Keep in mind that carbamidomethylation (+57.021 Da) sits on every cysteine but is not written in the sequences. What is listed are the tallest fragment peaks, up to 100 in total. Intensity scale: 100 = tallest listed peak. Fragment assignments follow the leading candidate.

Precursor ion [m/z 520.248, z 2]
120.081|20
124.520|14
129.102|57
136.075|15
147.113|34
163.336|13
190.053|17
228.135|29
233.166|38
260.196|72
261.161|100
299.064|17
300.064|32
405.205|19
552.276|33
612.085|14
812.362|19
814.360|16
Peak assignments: Imm-F (120.081), y1-H2O (129.102), y1 (147.113), b2 (228.135), y2 (261.161), y4 (405.205), y5 (552.276), y7 (812.362)
Proposed sequence: LNEMFGSNK - 0.99
Formula: C44H70N12O15S | Calculated mass: 1038.4804 Da | Matched intensity: 56% | Cleavages seen: 5 of 8 | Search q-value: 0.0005 | From protein: Hsp70-like protein (H312_02450, A0A059EYP3) | Measured neutral mass: 1038.481 Da

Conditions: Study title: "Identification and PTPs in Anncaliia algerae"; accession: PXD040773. Sample source (organism): Anncaliia algerae. The sample: material: purified polar tubes from germinated spores; extract: sequential extract: 2.5% SDS, then 2.5% SDS with 100 mM DTT. Digested with trypsin. The instrument was Q Exactive HF, and the fragmentation method was HCD.